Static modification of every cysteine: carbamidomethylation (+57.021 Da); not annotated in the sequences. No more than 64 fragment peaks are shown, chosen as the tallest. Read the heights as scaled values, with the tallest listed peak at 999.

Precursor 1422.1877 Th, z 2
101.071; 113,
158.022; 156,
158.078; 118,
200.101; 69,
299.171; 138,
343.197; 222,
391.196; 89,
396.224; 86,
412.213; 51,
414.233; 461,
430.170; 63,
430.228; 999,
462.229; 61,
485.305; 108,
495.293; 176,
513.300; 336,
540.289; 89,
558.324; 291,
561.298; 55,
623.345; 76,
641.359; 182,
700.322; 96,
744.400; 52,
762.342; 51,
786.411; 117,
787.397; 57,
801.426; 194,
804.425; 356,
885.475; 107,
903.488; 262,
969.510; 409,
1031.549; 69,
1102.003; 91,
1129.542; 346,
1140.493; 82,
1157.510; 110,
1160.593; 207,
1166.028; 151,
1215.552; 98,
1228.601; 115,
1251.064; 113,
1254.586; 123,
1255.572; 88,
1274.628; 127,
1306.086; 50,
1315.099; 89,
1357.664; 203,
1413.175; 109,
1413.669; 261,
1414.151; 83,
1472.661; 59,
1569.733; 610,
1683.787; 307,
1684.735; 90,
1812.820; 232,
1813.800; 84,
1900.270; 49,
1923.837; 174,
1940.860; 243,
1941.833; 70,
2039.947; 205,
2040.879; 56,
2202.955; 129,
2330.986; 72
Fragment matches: y4 = 430.228, y5 +K = 558.324, y6 +W = 744.400, y7 +G = 801.426, y9 +PA = 969.510, y10 +C = 1129.542, y11 +V = 1228.601, y12 +E = 1357.664, y13 +D = 1472.661, y14 +P = 1569.733, y15 +N = 1683.787, y16 +E = 1812.820, y17 +Q = 1940.860, y18 +V = 2039.947, y19++ +Y = 1102.003, y20++ +Q = 1166.028, y21++ +V = 1215.552, y23++ +QA = 1315.099, b3 +TLQ = 343.197, b4 +A = 414.233, b5 +V = 513.300, b6 +Q = 641.359, b7 +Y = 804.425, b8 +V = 903.488, b9 +Q = 1031.549, b10 +E = 1160.593, b11 +N = 1274.628, y4-H2O = 412.213, y17-NH3 = 1923.837, y20-NH3++ = 1157.510, b4-H2O = 396.224, b5-H2O = 495.293, b6-H2O = 623.345, b7-H2O = 786.411, b7-NH3 = 787.397, b8-H2O = 885.475, a5 = 485.305, precursor-H2O++ = 1413.175, precursor-NH3++ = 1413.669, int(QA) = 200.101, int(QAV) = 299.171, int(VQY) = 391.196, int(PAGWK) = 540.289, immonium Q = 101.071
First choice: TLQAVQYVQENPDEVCPAGWKPGEK
Confidence: 99%
Molecular formula: C125H191N33O41S
Intensity explained: 84%
Bonds covered: 19 of 24
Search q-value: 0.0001
Measured neutral mass: 2842.361 Da
Residues the ladder does not order: T1-L2, P17-A18, P22-K25

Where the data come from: The sample was obtained from Marchantia polymorpha. The sample: run type: fraction series; material: thallus with rhizoids; pooled conditions: Tak-1, Tak-2, Mpfer-1, Mpmri-1; extract: strong cation exchange fractionation; fraction: SCX fraction 6. Proteins were cut into peptides with trypsin. Spectra were acquired by HCD fragmentation; the instrument was Q Exactive Plus.